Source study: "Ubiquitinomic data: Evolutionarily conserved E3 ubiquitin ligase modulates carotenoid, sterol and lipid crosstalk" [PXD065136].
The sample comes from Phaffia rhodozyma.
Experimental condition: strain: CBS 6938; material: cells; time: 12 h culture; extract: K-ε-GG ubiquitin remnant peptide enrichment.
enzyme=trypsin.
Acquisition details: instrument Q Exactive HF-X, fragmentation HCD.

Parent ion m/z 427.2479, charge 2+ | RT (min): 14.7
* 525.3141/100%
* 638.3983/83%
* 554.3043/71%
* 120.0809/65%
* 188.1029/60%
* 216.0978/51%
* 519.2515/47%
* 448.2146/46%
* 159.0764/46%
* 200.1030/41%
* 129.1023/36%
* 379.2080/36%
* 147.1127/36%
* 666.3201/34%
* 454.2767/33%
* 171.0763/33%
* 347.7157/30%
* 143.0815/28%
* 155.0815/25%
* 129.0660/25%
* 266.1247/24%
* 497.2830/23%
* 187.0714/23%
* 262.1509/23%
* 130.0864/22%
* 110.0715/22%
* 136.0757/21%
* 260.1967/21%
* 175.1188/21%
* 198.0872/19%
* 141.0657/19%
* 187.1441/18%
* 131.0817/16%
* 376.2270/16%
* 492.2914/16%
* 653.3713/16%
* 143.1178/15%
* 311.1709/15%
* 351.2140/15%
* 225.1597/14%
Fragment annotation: 147.1127 -> y_1 +K, 260.1967 -> y_2 +L, 454.2767 -> y_4 +GH, 525.3141 -> y_5 +A, 638.3983 -> y_6 +L, 216.0978 -> b_2 +NT, 129.1023 -> y_1-H2O, 130.0864 -> y_1-NH3, 198.0872 -> b_2-H2O, 311.1709 -> b_3-H2O, 188.1029 -> a_2, 266.1247 -> int. AGH, 379.2080 -> int. LAGH, 110.0715 -> imm(H)
Interpretation: NTLAGHLK
Confidence: 99%
Formula: C37H64N12O11 | Calculated mass: 852.4818 Da | Mass error: -0.6 ppm | Intensity explained: 43% | Source protein: Translocase of outer mitochondrial membrane complex, subunit TOM70/TOM72 (A0A0F7SFU9) | Position in protein: 160-167